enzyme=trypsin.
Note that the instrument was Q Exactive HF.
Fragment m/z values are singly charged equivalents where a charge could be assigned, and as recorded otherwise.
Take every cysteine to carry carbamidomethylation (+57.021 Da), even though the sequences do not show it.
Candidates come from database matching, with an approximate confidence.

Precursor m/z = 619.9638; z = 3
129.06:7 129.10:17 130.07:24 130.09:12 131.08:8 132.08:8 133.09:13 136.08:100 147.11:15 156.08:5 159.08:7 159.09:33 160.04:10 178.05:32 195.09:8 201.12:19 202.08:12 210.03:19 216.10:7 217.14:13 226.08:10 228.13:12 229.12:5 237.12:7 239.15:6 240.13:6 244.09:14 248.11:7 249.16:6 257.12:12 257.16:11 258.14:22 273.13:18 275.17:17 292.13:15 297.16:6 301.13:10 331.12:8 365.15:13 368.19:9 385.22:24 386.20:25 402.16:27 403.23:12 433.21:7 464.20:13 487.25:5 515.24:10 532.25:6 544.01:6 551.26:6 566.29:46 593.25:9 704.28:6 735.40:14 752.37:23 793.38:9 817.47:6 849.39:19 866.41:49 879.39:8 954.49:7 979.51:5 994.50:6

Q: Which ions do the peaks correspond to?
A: Imm-Y = 136.08 | y6 = 866.41 | y4 = 566.29 | Imm-W = 159.09 | b4 = 402.16 | y3-NH3 = 386.20 | y3-H2O = 385.22 | y5 = 752.37 | y2-NH3 = 258.14 | internal-IS = 201.12 | y6-NH3 = 849.39 | internal-NW-CO = 273.13 | y1-H2O = 129.10 | y2 = 275.17 | y1 = 147.11 | internal-YQ = 292.13 | internal-QD = 244.09 | internal-SNY = 365.15 | internal-NWY = 464.20 | y3 = 403.23 | y1-NH3 = 130.09 | internal-QQ = 257.12 | internal-LN = 228.13 | internal-SN = 202.08 | y2-H2O = 257.16 | internal-NW = 301.13 | b5 = 515.24 | a2 = 131.08 | internal-SQD = 331.12 | b8 = 879.39 | b2 = 159.08 | internal-SQ = 216.10 | internal-DI = 229.12 | y7 = 979.51 | a5 = 487.25

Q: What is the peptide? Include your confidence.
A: ASQDISNYLNWYQQK [0.99]

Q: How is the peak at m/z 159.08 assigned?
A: The signal at m/z 159.08 corresponds to b2, namely the first 2 residues (AS), charge 1+.

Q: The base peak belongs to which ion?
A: The peak at m/z 136.08 is the ion Imm-Y, which here means the immonium ion of tyrosine.